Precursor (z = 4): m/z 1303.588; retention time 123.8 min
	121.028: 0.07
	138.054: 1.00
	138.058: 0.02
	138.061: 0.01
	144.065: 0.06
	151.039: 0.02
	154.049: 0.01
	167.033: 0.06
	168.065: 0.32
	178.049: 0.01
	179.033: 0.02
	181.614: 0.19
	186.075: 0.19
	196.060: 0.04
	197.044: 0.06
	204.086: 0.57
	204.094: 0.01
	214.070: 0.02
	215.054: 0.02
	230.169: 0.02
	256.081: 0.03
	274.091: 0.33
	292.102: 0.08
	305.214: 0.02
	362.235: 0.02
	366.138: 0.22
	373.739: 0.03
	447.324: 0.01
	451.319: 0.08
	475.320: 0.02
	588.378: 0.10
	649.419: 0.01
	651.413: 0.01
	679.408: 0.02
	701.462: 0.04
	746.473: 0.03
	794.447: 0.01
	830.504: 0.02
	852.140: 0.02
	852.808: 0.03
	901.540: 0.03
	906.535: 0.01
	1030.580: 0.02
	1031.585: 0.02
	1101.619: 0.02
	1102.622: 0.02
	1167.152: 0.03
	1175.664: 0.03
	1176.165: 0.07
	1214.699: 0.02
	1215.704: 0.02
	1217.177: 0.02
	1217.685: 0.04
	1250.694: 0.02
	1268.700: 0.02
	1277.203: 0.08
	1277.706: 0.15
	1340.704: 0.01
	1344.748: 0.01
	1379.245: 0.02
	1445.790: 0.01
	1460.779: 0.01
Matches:
- (+304.21)-GLGFN(+2861.00)LTELAEAEIHK(+304.21), 90%
Monoisotopic mass: 5210.3190 Da | Matched intensity: 79% | Bond coverage: 12 of 15 | Protein: Alpha-1-antiproteinase (SERPINA1, P34955) | Residues: 101-116
Fragment annotation: 138.05 -> HexNAc fragment, 204.09 -> HexNAc, 274.09 -> NeuAc-H2O, 168.07 -> HexNAc-2H2O, 366.14 -> HexHexNAc, 186.08 -> HexNAc-H2O, 1277.71 -> Y1++ isotope, 588.38 -> y2, 292.10 -> NeuAc, 451.32 -> y1, 1277.20 -> Y1++, 1176.17 -> Y0++ isotope, 144.07 -> HexNAc fragment, 701.46 -> y3, 901.54 -> y5, 1175.66 -> Y0++, 830.50 -> y4, 1102.62 -> y7 isotope, 1101.62 -> y7, 475.32 -> b2, 362.24 -> b1, 1215.70 -> y8 isotope, 679.41 -> b4, 1030.58 -> y6, 305.21 -> cleaved tag, 1214.70 -> y8, 447.32 -> a2, 906.54 -> b6, 651.41 -> a4

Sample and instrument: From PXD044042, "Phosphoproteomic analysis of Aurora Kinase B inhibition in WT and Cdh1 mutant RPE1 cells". Source organism: Homo sapiens. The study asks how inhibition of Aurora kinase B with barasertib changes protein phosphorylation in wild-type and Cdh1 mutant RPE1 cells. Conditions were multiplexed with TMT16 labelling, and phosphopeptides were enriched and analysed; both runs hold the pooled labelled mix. Experimental condition: strain: RPE1; material: cells; tmt mix: wild type and Cdh1 mutant, barasertib and untreated. The enzyme used for digestion was trypsin. MS2 spectra: HCD, acquired on Orbitrap Eclipse.